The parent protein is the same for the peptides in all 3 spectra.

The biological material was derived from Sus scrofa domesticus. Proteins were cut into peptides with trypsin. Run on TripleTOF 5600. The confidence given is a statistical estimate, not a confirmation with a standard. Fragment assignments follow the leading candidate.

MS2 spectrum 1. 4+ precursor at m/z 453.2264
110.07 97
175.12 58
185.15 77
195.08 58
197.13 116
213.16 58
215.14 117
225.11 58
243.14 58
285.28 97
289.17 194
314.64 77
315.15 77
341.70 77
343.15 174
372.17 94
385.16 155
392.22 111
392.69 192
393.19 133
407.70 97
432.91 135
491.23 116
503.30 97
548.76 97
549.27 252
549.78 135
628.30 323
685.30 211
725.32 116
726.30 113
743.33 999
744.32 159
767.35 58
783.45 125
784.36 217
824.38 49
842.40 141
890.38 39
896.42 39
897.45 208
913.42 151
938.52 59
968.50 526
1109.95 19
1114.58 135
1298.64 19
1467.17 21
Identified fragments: 110.07 H immonium; 213.16 int IV; 314.64 y5^2; 343.15 y6^2; 372.17 b6^2; 392.69 y7^2; 491.23 y4; 628.30 b5; 685.30 y6; 725.32 b6-H2O; 726.30 b6-NH3; 743.33 b6; 767.35 y7-NH3; 784.36 y7; 824.38 b7-H2O; 842.40 b7; 896.42 b8-NH3; 897.45 y8; 913.42 b8; 968.50 y9
Interpretation: DQRIDDVAIVGHSDNR [0.99]

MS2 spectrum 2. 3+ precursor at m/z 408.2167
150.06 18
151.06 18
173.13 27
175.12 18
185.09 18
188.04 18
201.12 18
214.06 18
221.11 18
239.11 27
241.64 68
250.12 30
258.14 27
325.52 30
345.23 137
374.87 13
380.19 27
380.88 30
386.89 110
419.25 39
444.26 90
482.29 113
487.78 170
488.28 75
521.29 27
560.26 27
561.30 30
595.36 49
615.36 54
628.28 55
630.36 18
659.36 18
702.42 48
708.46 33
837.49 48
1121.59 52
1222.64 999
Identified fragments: 175.12 y1; 185.09 b2-CH4SO; 241.64 y4^2; 345.23 y3; 386.89 parent-CH4SO^3; 419.25 y7^2; 482.29 y4; 487.78 y8^2; 561.30 y9^2; 595.36 y5; 628.28 b5; 708.46 y6; 837.49 y7; 1121.59 y9; 1222.64 parent
Interpretation: TM(+15.99)HELIHGLR [0.99]

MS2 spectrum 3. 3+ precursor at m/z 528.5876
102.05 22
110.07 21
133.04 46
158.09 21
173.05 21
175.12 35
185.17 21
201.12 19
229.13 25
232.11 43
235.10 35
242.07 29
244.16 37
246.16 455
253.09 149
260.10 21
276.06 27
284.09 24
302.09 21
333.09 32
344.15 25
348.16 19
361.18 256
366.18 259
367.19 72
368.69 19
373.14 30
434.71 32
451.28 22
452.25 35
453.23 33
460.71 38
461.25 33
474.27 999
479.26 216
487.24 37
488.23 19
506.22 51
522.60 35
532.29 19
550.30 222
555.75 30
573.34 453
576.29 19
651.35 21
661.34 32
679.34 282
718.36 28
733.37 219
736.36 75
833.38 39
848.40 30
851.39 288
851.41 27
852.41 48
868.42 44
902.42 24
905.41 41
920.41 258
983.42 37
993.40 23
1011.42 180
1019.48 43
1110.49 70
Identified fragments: 102.05 E immonium; 110.07 H immonium; 133.04 C(cam) immonium; 158.09 y1-NH3; 175.12 y1; 229.13 y2-NH3; 232.11 int C(+57.02)V-CO; 246.16 y2; 253.09 b2; 260.10 int C(+57.02)V; 333.09 int GDC(+57.02); 344.15 y3-NH3; 348.16 b3-H2O; 361.18 y3; 366.18 b3; 367.19 y6^2; 373.14 int AEGD; 461.25 b4-H2O; 474.27 y4; 479.26 b4; 506.22 b9^2; 532.29 b5-H2O; 550.30 b5; 555.75 b10^2; 573.34 y5; 651.35 a6; 661.34 b6-H2O; 679.34 b6; 718.36 b7-H2O; 733.37 y6; 736.36 b7; 833.38 b8-H2O; 848.40 y7; 851.39 b8; 905.41 y8; 993.40 b9-H2O; 1011.42 b9; 1110.49 b10
Interpretation: DHLLAEGDC(+57.02)VLDAR [0.99]

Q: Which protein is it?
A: Profilin (PFN3, K4IWU4).

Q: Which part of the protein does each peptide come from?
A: DQRIDDVAIVGHSDNR (14-29), DHLLAEGDCVLDAR (76-89), TMHELIHGLR (124-133).

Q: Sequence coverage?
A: covered=40; length=137 residues; coverage=29%